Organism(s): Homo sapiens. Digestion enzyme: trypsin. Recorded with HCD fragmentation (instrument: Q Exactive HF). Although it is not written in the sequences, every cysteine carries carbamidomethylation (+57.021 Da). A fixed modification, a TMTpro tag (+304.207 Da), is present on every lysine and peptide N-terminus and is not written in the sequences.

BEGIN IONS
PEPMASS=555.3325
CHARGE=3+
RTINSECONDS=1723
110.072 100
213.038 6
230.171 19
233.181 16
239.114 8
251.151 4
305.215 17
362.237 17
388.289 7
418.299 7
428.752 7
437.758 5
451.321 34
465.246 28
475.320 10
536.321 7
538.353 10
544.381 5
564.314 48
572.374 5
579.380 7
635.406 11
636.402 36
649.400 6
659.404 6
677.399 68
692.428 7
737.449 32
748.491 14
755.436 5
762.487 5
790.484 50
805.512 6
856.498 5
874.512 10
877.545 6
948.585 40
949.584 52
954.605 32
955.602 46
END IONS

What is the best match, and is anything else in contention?
CVLLHTGQK, probability 99%

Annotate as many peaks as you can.
110.072 imm(H) | 239.114 int. HT | 251.151 int. LH | 305.215 intact tag | 428.752 y5-H2O++ | 437.758 y5++ | 451.321 y1 | 465.246 b1 | 536.321 a2 | 564.314 b2 | 579.380 y2 | 636.402 y3 | 649.400 a3 | 677.399 b3 | 737.449 y4 | 762.487 a4 | 790.484 b4 | 856.498 y5-H2O | 874.512 y5